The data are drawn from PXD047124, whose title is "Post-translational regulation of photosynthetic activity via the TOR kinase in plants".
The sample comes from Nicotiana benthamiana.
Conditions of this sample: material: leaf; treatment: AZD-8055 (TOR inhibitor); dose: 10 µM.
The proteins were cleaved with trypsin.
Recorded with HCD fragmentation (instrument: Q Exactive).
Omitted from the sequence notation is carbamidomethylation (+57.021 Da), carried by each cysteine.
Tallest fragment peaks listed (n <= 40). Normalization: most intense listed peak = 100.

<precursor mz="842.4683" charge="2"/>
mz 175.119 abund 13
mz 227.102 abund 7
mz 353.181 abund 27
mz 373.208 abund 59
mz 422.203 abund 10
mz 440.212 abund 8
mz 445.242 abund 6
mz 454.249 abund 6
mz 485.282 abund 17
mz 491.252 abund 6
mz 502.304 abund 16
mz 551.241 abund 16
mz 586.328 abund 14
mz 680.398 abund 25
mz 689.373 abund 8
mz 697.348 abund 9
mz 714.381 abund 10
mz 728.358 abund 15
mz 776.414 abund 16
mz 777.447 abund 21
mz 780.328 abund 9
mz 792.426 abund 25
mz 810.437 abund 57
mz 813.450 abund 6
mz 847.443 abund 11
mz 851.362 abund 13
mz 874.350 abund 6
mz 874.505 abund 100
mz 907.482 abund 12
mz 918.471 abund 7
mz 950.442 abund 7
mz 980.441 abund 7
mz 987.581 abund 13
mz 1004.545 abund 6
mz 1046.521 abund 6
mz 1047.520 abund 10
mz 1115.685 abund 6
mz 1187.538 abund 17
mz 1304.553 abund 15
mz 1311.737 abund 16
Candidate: [Gln->pyro-Glu]-QLQSEKLPPPPLPEK
Chance of being right: 0.99
Modified residues: cyclisation to pyroglutamate on the N-terminus | Chemical formula: C78H126N18O23 | Error: -1.4 ppm | Matched intensity: 68% | Backbone bonds with an ion: 8 of 14
Fragment ions:
mz 175.119 abund 13 = unassigned
mz 227.102 abund 7 = internal-PE
mz 353.181 abund 27 = b3
mz 373.208 abund 59 = y3
mz 422.203 abund 10 = b4-18
mz 440.212 abund 8 = b4
mz 445.242 abund 6 = b8-18^2
mz 454.249 abund 6 = b8^2
mz 485.282 abund 17 = unassigned
mz 491.252 abund 6 = unassigned
mz 502.304 abund 16 = internal-PPPPL
mz 551.241 abund 16 = b5-18
mz 586.328 abund 14 = unassigned
mz 680.398 abund 25 = y6
mz 689.373 abund 8 = unassigned
mz 697.348 abund 9 = b6
mz 714.381 abund 10 = unassigned
mz 728.358 abund 15 = unassigned
mz 776.414 abund 16 = unassigned
mz 777.447 abund 21 = y7
mz 780.328 abund 9 = unassigned
mz 792.426 abund 25 = b7-18
mz 810.437 abund 57 = b7
mz 813.450 abund 6 = unassigned
mz 847.443 abund 11 = unassigned
mz 851.362 abund 13 = unassigned
mz 874.350 abund 6 = unassigned
mz 874.505 abund 100 = y8
mz 907.482 abund 12 = b8
mz 918.471 abund 7 = unassigned
mz 950.442 abund 7 = unassigned
mz 980.441 abund 7 = unassigned
mz 987.581 abund 13 = y9
mz 1004.545 abund 6 = b9
mz 1046.521 abund 6 = unassigned
mz 1047.520 abund 10 = unassigned
mz 1115.685 abund 6 = y10
mz 1187.538 abund 17 = unassigned
mz 1304.553 abund 15 = unassigned
mz 1311.737 abund 16 = b12